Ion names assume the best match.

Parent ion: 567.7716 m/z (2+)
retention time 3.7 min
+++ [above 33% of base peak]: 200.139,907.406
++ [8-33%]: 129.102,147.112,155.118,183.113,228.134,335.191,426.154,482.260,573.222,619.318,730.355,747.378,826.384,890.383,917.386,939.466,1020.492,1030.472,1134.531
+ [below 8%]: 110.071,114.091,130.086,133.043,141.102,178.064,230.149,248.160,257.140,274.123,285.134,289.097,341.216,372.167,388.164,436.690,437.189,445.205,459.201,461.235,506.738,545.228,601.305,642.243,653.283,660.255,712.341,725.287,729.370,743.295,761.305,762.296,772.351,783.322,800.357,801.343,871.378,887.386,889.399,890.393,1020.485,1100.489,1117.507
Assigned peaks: 147.112 y_1; 248.160 y_2; 335.191 y_3; 482.260 y_4; 619.318 y_5; 747.378 y_6; 907.406 y_7; 1020.492 y_8; 228.134 b_2; 388.164 b_3; 653.283 b_5; 800.357 b_6; 887.386 b_7; 129.102 y_1-H2O; 130.086 y_1-NH3; 230.149 y_2-H2O; 601.305 y_5-H2O; 729.370 y_6-H2O; 730.355 y_6-NH3; 889.399 y_7-H2O; 890.383 y_7-NH3; 445.205 y_7-H2O²⁺; 783.322 b_6-NH3; 200.139 a_2; 772.351 a_6; 1134.531 prec; 257.140 internal HF-CO; 274.123 internal IC[+57.0215]; 285.134 internal HF; 289.097 internal C[+57.0215]Q; 372.167 internal HFS; 426.154 internal C[+57.0215]QH; 573.222 internal C[+57.0215]QHF; 110.071 immonium H; 133.043 immonium C(cam)
Candidate: NIC[+57.0215]QHFSTK [99%]
Chemical formula: C48H75N15O15S | Error: -0.1 ppm | Share of listed intensity explained: 75% | Cleavages seen: 8 of 8 | Stretches of unproven order: none

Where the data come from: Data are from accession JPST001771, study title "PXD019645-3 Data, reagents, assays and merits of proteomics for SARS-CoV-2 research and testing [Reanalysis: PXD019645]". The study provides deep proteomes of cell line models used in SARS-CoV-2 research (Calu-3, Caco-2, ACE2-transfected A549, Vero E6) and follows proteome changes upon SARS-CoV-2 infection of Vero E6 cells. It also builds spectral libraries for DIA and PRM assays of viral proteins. Sample details: material: cells. The digestion used trypsin. Note that the instrument was Orbitrap Fusion Lumos.